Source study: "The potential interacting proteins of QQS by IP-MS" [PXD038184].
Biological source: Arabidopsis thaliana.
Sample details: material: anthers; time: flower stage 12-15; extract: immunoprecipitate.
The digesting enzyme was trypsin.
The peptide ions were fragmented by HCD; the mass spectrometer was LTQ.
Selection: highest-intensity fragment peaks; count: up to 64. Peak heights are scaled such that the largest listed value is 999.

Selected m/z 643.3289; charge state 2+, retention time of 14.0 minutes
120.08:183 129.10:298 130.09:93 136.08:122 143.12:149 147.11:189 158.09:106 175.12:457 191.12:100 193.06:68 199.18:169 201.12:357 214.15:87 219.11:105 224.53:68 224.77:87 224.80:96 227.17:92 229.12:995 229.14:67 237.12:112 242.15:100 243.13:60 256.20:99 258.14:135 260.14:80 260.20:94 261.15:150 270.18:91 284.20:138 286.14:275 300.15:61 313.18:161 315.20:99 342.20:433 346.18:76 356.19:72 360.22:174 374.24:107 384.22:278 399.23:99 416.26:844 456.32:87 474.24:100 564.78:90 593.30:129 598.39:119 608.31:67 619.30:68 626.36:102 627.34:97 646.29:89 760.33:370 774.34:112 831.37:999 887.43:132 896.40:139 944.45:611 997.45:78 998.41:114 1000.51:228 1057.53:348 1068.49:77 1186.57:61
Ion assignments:
- 175.12: y1+
- 346.18: y3+
- 474.24: y4+
- 646.29: y5+
- 760.33: y6+
- 831.37: y7+
- 944.45: y8+
- 1057.53: y9+
- 1186.57: y10+
- 229.12: b2+
- 342.20: b3+
- 158.09: y1-NH3+
- 201.12: a2+
- 199.18: II-CO internal
- 227.17: II internal
- 243.13: EI internal
Peptide: VEIIAND(+57.02)QGNR, probability 0.90
Modified residues: carbamidomethylation on D7; Molecular formula: C52H88N18O20; Theoretical neutral mass: 1284.6422 Da; Precursor error: +0.8 ppm; Explained intensity: 45%; Cleavages seen: 9 of 10; Measured neutral mass: 1284.643 Da